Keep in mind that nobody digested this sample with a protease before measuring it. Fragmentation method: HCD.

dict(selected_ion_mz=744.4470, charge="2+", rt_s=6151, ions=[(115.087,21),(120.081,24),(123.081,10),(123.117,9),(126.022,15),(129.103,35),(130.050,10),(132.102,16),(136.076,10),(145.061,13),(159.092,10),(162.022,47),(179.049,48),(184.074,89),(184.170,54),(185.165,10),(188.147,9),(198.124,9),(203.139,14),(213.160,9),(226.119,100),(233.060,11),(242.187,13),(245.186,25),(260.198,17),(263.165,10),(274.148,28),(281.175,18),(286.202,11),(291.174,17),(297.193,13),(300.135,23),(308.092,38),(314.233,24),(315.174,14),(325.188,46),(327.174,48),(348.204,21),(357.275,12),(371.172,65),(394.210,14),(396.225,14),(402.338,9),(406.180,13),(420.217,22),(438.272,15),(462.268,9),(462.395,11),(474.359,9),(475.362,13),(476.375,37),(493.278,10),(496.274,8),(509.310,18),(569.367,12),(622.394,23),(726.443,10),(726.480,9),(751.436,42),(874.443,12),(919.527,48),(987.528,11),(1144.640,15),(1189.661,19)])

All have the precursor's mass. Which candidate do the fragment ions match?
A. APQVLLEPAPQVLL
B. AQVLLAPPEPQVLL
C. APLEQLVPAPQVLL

Best fit: A
A count of matched b and y ions gives 9 for A, 5 for B and 6 for C.

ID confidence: 0.99
Marked peaks: y1 (132.10), y2 (245.19), b4 (396.23), b5 (509.31), y5 (569.37), b6 (622.39), b7 (751.44), b9 (919.53), b11 (1144.64)